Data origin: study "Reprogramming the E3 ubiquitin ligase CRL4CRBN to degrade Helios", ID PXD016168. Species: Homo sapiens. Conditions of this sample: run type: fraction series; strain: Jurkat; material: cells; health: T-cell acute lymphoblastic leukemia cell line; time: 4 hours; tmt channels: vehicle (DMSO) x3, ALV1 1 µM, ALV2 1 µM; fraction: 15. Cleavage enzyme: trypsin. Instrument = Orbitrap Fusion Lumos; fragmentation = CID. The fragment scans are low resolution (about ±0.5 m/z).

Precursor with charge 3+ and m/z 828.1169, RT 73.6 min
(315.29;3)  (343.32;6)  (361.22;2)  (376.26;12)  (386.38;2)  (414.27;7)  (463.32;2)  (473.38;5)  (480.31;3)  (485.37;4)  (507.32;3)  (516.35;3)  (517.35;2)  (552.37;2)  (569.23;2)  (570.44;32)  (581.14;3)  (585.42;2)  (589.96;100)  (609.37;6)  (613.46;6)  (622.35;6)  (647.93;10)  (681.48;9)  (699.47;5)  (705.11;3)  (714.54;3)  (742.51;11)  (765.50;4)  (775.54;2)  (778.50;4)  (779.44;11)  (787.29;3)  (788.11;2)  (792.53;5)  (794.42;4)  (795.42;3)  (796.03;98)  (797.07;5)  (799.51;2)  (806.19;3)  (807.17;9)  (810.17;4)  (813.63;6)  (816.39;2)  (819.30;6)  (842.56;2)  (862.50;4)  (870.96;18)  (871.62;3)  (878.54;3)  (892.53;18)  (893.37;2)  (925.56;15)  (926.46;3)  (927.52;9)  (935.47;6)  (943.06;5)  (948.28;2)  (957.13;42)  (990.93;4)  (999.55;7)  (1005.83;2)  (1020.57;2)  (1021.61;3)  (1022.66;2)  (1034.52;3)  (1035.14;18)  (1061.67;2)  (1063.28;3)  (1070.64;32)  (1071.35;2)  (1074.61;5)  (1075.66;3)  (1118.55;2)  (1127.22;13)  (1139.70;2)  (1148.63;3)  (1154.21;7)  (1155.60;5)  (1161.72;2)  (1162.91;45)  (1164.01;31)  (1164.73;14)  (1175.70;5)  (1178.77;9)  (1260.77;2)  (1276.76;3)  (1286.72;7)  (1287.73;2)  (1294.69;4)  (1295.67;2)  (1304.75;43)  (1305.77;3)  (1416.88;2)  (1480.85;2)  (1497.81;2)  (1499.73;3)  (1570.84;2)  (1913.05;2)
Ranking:
1. (+229.16)-LAAQEGQFTEPRPEEPPK(+229.16) (confidence 99%)
Modifications: a TMT 6/10/11-plex tag on the N-terminus and a TMT 6/10/11-plex tag on K18
Formula: C105[13C]8H178N26[15N]2O34
Monoisotopic mass: 2481.3269 Da
Bonds covered: 15 of 17
Taxon: Homo sapiens
Neutral mass: 2481.329 Da
Peak assignments: y1 at 376.26, y2 at 473.38, y3 at 570.44, y4 at 699.47, y6 at 925.56, y8 at 1178.77, y8 2+ at 589.96, y10 2+ at 705.11, y11 2+ at 778.50, y13 2+ at 870.96, y14 2+ at 935.47, y15 2+ at 999.55, y16 2+ at 1035.14, y17 2+ at 1070.64, b1 at 343.32, b2 at 414.27, b3 at 485.37, b4 at 613.46, b5 at 742.51, b6 at 799.51, b7 at 927.52, b8 at 1074.61, b9 at 1175.70, b10 at 1304.75, b12 2+ at 779.44, b14 2+ at 892.53, b15 at 1913.05, b15 2+ at 957.13, y4-H2O at 681.48, y8-NH3 at 1161.72, b10-H2O at 1286.72, a1 at 315.29, a2 at 386.38, a4 at 585.42, y6 iso1 at 926.46, b8 iso1 at 1075.66, b10 iso1 at 1305.77